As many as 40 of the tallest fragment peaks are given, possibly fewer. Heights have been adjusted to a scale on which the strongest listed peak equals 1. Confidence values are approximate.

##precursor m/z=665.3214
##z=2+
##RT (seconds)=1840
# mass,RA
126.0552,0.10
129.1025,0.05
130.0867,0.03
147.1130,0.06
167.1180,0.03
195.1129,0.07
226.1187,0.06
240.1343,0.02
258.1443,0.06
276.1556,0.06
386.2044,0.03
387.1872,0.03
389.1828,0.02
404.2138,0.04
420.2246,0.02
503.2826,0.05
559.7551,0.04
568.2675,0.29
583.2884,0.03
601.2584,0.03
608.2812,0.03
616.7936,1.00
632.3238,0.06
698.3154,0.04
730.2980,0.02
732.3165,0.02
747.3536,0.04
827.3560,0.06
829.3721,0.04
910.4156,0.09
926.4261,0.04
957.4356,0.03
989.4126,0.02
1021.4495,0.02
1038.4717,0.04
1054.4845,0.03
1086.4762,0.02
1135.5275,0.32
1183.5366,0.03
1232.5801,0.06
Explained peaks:
616.7936 → y10++
1135.5275 → y9+
568.2675 → y9++
910.4156 → y7+
195.1129 → b2+
1232.5801 → y10+
226.1187 → int(PQ)
632.3238 → y5+
276.1556 → y2+
258.1443 → y2-H2O+
147.1130 → y1+
827.3560 → b7+
503.2826 → y4+
129.1025 → y1-H2O+
559.7551 → y9-NH3++
926.4261 → b8+
698.3154 → b6+
404.2138 → y3+
1038.4717 → y8+
747.3536 → y6+
387.1872 → y3-NH3+
167.1180 → a2+
130.0867 → y1-NH3+
1054.4845 → b9+
386.2044 → y3-H2O+
583.2884 → b5+
1183.5366 → b10+
601.2584 → int(PPQYD)
608.2812 → y10-NH3++
1021.4495 → y8-NH3+
389.1828 → int(PQY)
732.3165 → int(PQYDEV)
420.2246 → b4+
Possible sequences: {"PPPQYDEVQEK": "99%"}
Chemical formula: C59H88N14O21 | Calculated mass: 1328.6248 Da | Precursor error: +2.6 ppm | Organism: Homo sapiens | Precursor neutral mass: 1328.628 Da | Residues the ladder does not order: none

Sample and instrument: Organism: Homo sapiens. The fragments were produced by HCD.